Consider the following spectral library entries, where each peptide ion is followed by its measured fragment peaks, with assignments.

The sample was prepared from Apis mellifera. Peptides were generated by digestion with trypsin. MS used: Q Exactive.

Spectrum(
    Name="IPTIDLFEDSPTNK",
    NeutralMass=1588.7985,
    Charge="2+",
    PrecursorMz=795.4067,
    productMz=[110.072, 116.071, 120.081, 126.055, 127.086, 129.102, 130.086, 136.076, 147.113, 155.080, 159.091, 169.133, 171.113, 175.117, 181.097, 183.149, 187.144, 197.128, 199.107, 199.179, 201.123, 209.091, 211.144, 215.139, 226.118, 227.103, 229.118, 244.130, 261.156, 268.164, 277.117, 284.197, 286.150, 294.180, 312.191, 313.151, 314.133, 330.167, 339.203, 342.202, 362.201, 372.187, 376.185, 379.265, 392.148, 397.281, 407.261, 409.205, 414.899, 424.222, 427.218, 441.245, 442.227, 459.255, 512.307, 522.287, 528.280, 529.264, 540.302, 546.287, 558.331, 625.393, 661.315, 689.282, 709.161, 772.343, 776.418, 777.396, 790.358, 803.404, 816.398, 931.448, 937.424, 1029.510, 1030.499, 1032.491, 1044.508, 1050.509, 1165.536, 1278.625, 1279.605, 1361.638, 1379.668, 1476.712],
    I=[4, 2, 13, 2, 3, 23, 8, 2, 10, 3, 2, 4, 28, 2, 29, 26, 14, 9, 42, 3, 4, 3, 18, 5, 10, 2, 4, 4, 29, 4, 2, 3, 2, 33, 30, 8, 5, 14, 3, 2, 5, 4, 4, 3, 2, 5, 2, 11, 3, 3, 60, 12, 20, 77, 9, 6, 4, 4, 30, 66, 3, 4, 24, 3, 4, 4, 4, 3, 38, 5, 4, 4, 77, 7, 5, 5, 6, 36, 100, 50, 21, 6, 79, 38],
    ion=["", "", "imm(F)", "", "", "y1-H2O", "y1-NH3", "", "y1", "", "", "", "PT-CO internal", "", "PT-H2O internal", "a2", "TI-CO internal", "TI-H2O internal", "PT internal", "", "ID-CO internal", "", "b2", "TI internal", "", "", "ID internal", "y2-NH3", "y2", "", "FE internal", "a3", "", "b3-H2O", "b3", "PTN internal", "", "TID internal", "", "IDL internal", "y3", "", "DLF internal", "", "FED internal", "", "b4-H2O", "", "", "", "PTID internal", "y4-H2O", "y4-NH3", "y4", "a5", "b5-H2O", "y5-H2O", "y5-NH3", "b5", "y5", "", "", "y6", "", "", "y7-H2O", "", "", "y7", "", "", "", "y8", "", "", "y9-H2O", "", "y9", "y10", "y11", "", "", "y12", "y13"]
)
P(correct): 0.99

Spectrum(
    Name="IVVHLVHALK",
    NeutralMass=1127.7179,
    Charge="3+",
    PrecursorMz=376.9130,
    productMz=[110.072, 116.071, 119.297, 120.081, 120.518, 128.290, 129.103, 130.086, 136.076, 147.113, 158.092, 166.062, 166.086, 171.150, 173.129, 175.119, 183.113, 185.165, 193.098, 195.149, 200.643, 209.103, 209.140, 213.160, 220.107, 223.156, 237.135, 247.119, 251.150, 260.196, 293.677, 304.169, 308.173, 336.204, 338.182, 345.845, 350.219, 409.256, 417.247, 421.256, 468.291, 478.476, 487.271, 530.328, 558.316, 680.442, 686.370, 945.814],
    I=[100, 6, 6, 76, 5, 6, 61, 33, 34, 42, 7, 19, 11, 9, 7, 38, 8, 45, 5, 11, 90, 12, 12, 13, 7, 9, 32, 11, 12, 9, 8, 8, 15, 14, 12, 7, 36, 35, 13, 17, 9, 8, 9, 34, 10, 18, 12, 12],
    ion=["imm(H)", "", "", "", "", "", "y1-H2O", "y1-NH3", "", "y1", "", "", "", "", "", "", "", "a2", "", "b2-H2O", "", "", "", "b2", "", "", "", "", "", "y2", "", "", "VHA internal", "VVH internal", "", "", "VHL internal", "y7²⁺", "", "LVHA internal", "y4", "", "", "", "", "y6", "", ""]
)
P(correct): 0.99

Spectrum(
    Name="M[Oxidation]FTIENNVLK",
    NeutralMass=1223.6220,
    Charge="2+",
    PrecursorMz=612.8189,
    productMz=[110.071, 119.049, 119.366, 120.081, 129.102, 130.050, 130.086, 136.076, 141.102, 143.118, 147.077, 147.113, 149.045, 157.133, 158.093, 171.112, 173.053, 173.093, 173.128, 175.086, 175.118, 183.113, 184.073, 186.087, 186.124, 187.144, 200.137, 200.613, 201.123, 203.117, 215.138, 221.083, 229.095, 231.113, 239.094, 241.088, 243.134, 244.092, 245.077, 254.149, 258.147, 260.196, 267.115, 272.170, 280.094, 285.008, 295.109, 299.060, 328.159, 332.161, 355.069, 357.068, 358.132, 372.190, 375.207, 378.145, 402.984, 410.301, 417.032, 428.314, 446.326, 498.342, 573.005, 595.375, 601.107, 671.327, 714.794, 716.387, 743.375, 824.800, 829.466, 930.517],
    I=[15, 4, 3, 37, 55, 8, 16, 26, 5, 7, 5, 32, 6, 6, 8, 4, 3, 5, 8, 4, 25, 8, 3, 6, 5, 22, 4, 51, 44, 31, 6, 16, 6, 27, 19, 5, 5, 5, 5, 4, 5, 14, 46, 5, 4, 28, 14, 9, 5, 5, 53, 100, 5, 4, 8, 7, 4, 6, 5, 16, 50, 5, 25, 8, 19, 6, 6, 25, 12, 6, 30, 33],
    ion=["", "", "", "imm(F)", "y1-H2O", "", "y1-NH3", "", "", "", "", "y1", "", "", "", "", "", "", "", "", "", "", "", "", "", "", "", "", "", "", "", "", "", "b2-CH4SO", "", "", "", "", "", "", "", "y2", "a2", "", "", "", "b2", "", "NNV internal", "", "", "", "ENN internal", "", "", "b3-H2O", "", "", "", "", "", "", "", "", "", "", "", "y6", "", "", "y7", "y8"]
)
P(correct): 0.99

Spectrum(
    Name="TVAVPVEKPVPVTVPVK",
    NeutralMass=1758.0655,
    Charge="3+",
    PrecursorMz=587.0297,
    productMz=[110.072, 120.081, 127.087, 128.107, 130.086, 136.076, 143.118, 147.113, 155.081, 155.118, 157.097, 169.133, 171.113, 173.128, 175.119, 183.113, 183.149, 187.110, 197.128, 200.508, 200.530, 201.123, 203.121, 211.107, 215.103, 218.150, 222.124, 228.135, 229.118, 240.134, 246.145, 246.182, 254.149, 257.197, 258.146, 268.167, 272.160, 280.166, 296.197, 298.177, 315.191, 317.219, 325.224, 326.170, 328.191, 342.199, 343.233, 353.218, 357.216, 358.165, 371.230, 374.213, 379.234, 393.252, 397.245, 416.288, 439.222, 442.303, 442.759, 454.266, 457.228, 474.276, 476.285, 494.291, 531.558, 532.347, 543.351, 553.332, 575.349, 593.361, 622.390, 650.390, 651.383, 654.389, 674.365, 721.454, 722.476, 739.471, 749.452, 787.447, 838.537, 846.501, 850.501, 929.542, 935.592, 941.517, 947.554, 1046.625, 1063.680, 1100.630, 1192.718, 1193.736, 1242.726, 1347.424, 1388.825, 1388.848],
    I=[2, 5, 2, 7, 7, 1, 9, 14, 2, 2, 1, 34, 2, 100, 5, 1, 2, 1, 31, 11, 3, 57, 16, 1, 2, 1, 2, 6, 9, 27, 4, 2, 2, 27, 7, 2, 45, 6, 2, 6, 6, 1, 2, 25, 1, 1, 51, 1, 2, 2, 2, 2, 9, 4, 5, 1, 2, 2, 2, 16, 1, 2, 2, 2, 1, 1, 3, 2, 11, 7, 2, 10, 2, 1, 4, 8, 2, 33, 2, 3, 2, 2, 7, 2, 74, 8, 3, 20, 11, 2, 9, 4, 2, 2, 3, 43],
    ion=["", "", "", "", "y1-NH3", "", "VA-CO internal", "y1", "", "", "", "VP-CO internal", "VA internal", "a2", "", "b2-H2O", "", "", "VP internal", "", "", "b2", "", "VE-H2O internal", "", "", "", "", "VE internal", "EK-H2O internal", "", "y2", "b3-H2O", "", "EK internal", "AVP internal", "b3", "PVT-H2O internal", "VPV internal", "PVT internal", "", "", "y3-H2O", "PVE internal", "", "", "y3", "b4-H2O", "VEK internal", "", "b4", "", "", "PVPV internal", "VPVT internal", "", "", "y4", "", "PVEK internal", "", "", "", "", "", "y10²⁺", "y5", "", "", "PVPVTV internal", "", "b13-H2O²⁺", "", "", "", "y7-H2O", "", "y7", "", "", "y8", "", "", "", "y9", "", "", "", "y10", "b11-NH3", "y11", "", "", "", "", "y13"]
)
P(correct): 0.99

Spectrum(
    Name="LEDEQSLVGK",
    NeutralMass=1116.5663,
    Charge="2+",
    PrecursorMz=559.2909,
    productMz=[110.071, 120.081, 129.102, 130.086, 136.076, 141.102, 147.113, 152.107, 158.092, 170.118, 173.128, 175.118, 181.060, 183.112, 185.054, 185.092, 185.165, 186.124, 187.107, 197.129, 198.087, 199.072, 201.123, 204.134, 213.087, 213.159, 215.139, 216.098, 217.081, 226.083, 227.066, 240.098, 243.134, 244.092, 245.076, 258.108, 284.123, 289.162, 300.193, 302.131, 303.202, 309.118, 311.172, 312.153, 327.129, 329.181, 342.185, 355.124, 356.108, 358.159, 373.134, 374.122, 410.241, 411.225, 412.218, 416.286, 422.202, 427.181, 428.248, 440.213, 441.202, 442.156, 443.144, 445.204, 450.039, 460.166, 484.166, 487.204, 503.318, 510.217, 527.244, 538.218, 545.256, 553.190, 554.183, 555.241, 556.233, 571.198, 573.250, 589.206, 613.363, 614.349, 631.376, 638.271, 654.310, 666.271, 672.319, 674.300, 674.986, 684.280, 685.268, 702.290, 708.762, 742.401, 760.419, 761.404, 857.429, 875.447, 986.466, 1004.488],
    I=[2, 2, 29, 7, 3, 2, 13, 5, 2, 2, 6, 8, 2, 2, 1, 2, 5, 9, 3, 10, 7, 3, 8, 50, 3, 2, 100, 5, 8, 2, 5, 8, 28, 5, 18, 9, 2, 2, 1, 2, 37, 2, 6, 2, 6, 3, 2, 3, 3, 11, 18, 2, 2, 2, 2, 14, 3, 3, 2, 8, 3, 26, 2, 2, 1, 25, 2, 2, 26, 2, 8, 7, 8, 7, 2, 22, 4, 9, 12, 2, 4, 11, 15, 2, 3, 3, 3, 3, 2, 7, 2, 3, 3, 4, 15, 3, 4, 77, 10, 25],
    ion=["", "", "y1-H2O", "y1-NH3", "", "", "y1", "", "", "", "SL-CO internal", "", "", "SL-H2O internal", "", "", "LV-CO internal", "y2-H2O", "y2-NH3", "", "QS-H2O internal", "", "SL internal", "y2", "", "LV internal", "a2", "QS internal", "ED-CO internal", "", "ED-H2O internal", "EQ-H2O internal", "b2", "", "ED internal", "EQ internal", "", "", "SLV internal", "", "y3", "", "QSL-H2O internal", "", "", "QSL internal", "", "DEQ-H2O internal", "", "b3", "DEQ internal", "", "", "", "", "y4", "", "", "QSLV internal", "", "", "", "", "", "", "DEQS internal", "", "b4", "y5", "", "", "", "", "", "", "", "", "", "", "", "y6-H2O", "y6-NH3", "y6", "", "", "", "", "a6", "", "b6-H2O", "b6-NH3", "b6", "", "y7-H2O", "y7", "", "y8-H2O", "y8", "", "y9"]
)
P(correct): 0.99